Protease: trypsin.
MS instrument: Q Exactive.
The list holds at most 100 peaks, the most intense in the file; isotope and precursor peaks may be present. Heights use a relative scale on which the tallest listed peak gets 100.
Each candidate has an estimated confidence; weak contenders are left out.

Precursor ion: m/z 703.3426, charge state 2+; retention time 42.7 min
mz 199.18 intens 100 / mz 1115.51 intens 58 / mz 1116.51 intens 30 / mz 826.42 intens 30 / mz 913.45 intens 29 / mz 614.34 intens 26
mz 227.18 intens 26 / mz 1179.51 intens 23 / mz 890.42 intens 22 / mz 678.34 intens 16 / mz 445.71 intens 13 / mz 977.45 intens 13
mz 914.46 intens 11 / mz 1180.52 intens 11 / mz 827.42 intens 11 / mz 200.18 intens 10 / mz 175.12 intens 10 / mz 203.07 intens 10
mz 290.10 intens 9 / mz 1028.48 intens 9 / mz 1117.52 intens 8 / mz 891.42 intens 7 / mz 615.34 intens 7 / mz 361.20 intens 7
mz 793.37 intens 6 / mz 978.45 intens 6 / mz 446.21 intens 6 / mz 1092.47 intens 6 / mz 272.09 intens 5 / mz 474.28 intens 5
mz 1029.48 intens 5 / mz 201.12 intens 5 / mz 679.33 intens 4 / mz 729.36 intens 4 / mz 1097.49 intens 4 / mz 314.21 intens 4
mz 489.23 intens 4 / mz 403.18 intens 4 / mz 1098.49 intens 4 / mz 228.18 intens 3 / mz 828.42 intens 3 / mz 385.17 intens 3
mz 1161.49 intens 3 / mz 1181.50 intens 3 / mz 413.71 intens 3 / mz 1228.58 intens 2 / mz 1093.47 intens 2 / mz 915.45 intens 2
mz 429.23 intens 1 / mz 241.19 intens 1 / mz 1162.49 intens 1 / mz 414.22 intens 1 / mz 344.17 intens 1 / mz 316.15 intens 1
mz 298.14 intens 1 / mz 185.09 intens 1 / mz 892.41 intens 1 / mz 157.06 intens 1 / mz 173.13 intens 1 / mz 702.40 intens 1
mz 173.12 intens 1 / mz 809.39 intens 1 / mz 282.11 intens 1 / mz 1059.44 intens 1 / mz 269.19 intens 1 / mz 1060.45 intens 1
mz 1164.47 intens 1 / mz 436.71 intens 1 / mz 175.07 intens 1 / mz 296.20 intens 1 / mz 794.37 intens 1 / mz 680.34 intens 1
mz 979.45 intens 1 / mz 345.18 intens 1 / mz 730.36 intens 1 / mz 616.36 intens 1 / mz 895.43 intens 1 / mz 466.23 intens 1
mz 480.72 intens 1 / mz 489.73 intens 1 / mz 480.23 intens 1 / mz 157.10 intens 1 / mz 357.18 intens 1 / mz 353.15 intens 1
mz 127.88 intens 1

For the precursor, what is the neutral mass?
That works out to 1404.671 Da: (m/z − 1.00728) × 2.

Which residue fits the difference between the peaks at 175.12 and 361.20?
The separation is 186.08, consistent with tryptophan (W) at residue mass 186.08.

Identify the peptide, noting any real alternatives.
LISDSPDGM(+15.99)IWR 0.99

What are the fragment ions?
199.18	a2
1115.51	y10-CH4SO
1116.51	y10-CH4SO M+1
826.42	y7-CH4SO
913.45	y8-CH4SO
614.34	y5-CH4SO
227.18	b2
1179.51	y10
890.42	y7
678.34	y5
445.71	y7^2+
977.45	y8
914.46	y8-CH4SO M+1
1180.52	y10 M+1
827.42	y7-CH4SO M+1
200.18	a2 M+1
175.12	y1
203.07	int(SD)
290.10	int(SDS)
1028.48	y9-CH4SO
1117.52	y10-CH4SO M+2
891.42	y7 M+1
615.34	y5-CH4SO M+1
361.20	y2
793.37	y6
978.45	y8 M+1
446.21	y7^2+ M+1
1092.47	y9
272.09	int(SDS-H2O)
474.28	y3
1029.48	y9-CH4SO M+1
201.12	int(IS)
314.21	b3
489.23	y8^2+
403.18	int(ISDS)
228.18	b2 M+1
828.42	y7-CH4SO M+2
1161.49	y10-H2O
413.71	y7-CH4SO^2+
1093.47	y9 M+1
429.23	b4
1162.49	y10-H2O M+1
414.22	y7-CH4SO^2+ M+1
344.17	y2-NH3
316.15	int(ISD)
298.14	int(ISD-H2O)
185.09	int(SP)
173.13	int(IS-CO)
436.71	y7-H2O^2+
175.07	int(SD-CO)
296.20	b3-H2O
794.37	y6 M+1
979.45	y8 M+2
489.73	y8^2+ M+1
480.23	y8-H2O^2+
157.10	int(SP-CO)